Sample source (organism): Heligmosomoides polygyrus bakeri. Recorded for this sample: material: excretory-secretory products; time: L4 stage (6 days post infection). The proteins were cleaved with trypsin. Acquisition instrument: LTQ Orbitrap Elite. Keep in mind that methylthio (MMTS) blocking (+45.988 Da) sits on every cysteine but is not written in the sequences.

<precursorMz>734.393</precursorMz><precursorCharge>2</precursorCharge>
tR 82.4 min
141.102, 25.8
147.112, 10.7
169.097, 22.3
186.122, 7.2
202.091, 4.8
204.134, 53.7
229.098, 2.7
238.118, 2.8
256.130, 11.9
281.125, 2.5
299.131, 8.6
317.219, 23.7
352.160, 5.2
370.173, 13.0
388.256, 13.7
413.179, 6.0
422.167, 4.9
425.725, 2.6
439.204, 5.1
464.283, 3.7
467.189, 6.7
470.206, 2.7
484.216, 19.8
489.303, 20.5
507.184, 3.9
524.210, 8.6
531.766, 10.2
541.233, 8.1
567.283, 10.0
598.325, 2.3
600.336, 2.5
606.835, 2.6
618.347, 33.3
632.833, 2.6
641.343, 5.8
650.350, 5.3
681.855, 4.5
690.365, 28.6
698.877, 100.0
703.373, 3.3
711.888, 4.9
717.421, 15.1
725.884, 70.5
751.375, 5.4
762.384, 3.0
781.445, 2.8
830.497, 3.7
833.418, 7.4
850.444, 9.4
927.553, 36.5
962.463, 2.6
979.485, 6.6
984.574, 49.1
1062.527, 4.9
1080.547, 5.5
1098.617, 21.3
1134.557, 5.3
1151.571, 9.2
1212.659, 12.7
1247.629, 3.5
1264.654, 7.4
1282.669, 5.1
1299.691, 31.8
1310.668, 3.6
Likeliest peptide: APSNNGPLVETALGK
Match confidence: 0.99
Next best: nothing close
Modified residues: none | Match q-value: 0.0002 | Order taken from the database: none
Peak identities: 141.102 a2+; 147.112 y1+; 169.097 b2+; 186.122 y2-H2O+; 204.134 y2+; 238.118 b3-H2O+; 256.130 b3+; 317.219 y3+; 352.160 b4-H2O+; 370.173 b4+; 388.256 y4+; 413.179 int(PSNN); 464.283 y9++; 467.189 b5-NH3+; 484.216 b5+; 489.303 y5+; 524.210 b6-NH3+; 541.233 b6+; 598.325 y12-NH3++; 600.336 y6-H2O+; 606.835 y12++; 618.347 y6+; 641.343 y13-H2O++; 650.350 y13++; 690.365 y14-NH3++; 698.877 y14++; 717.421 y7+; 725.884 parent-NH3++; 751.375 b8+; 830.497 y8+; 833.418 b9-NH3+; 850.444 b9+; 927.553 y9+; 962.463 b10-NH3+; 979.485 b10+; 984.574 y10+; 1062.527 b11-H2O+; 1098.617 y11+; 1151.571 b12+; 1212.659 y12+; 1247.629 b13-NH3+; 1264.654 b13+; 1282.669 y13-NH3+; 1299.691 y13+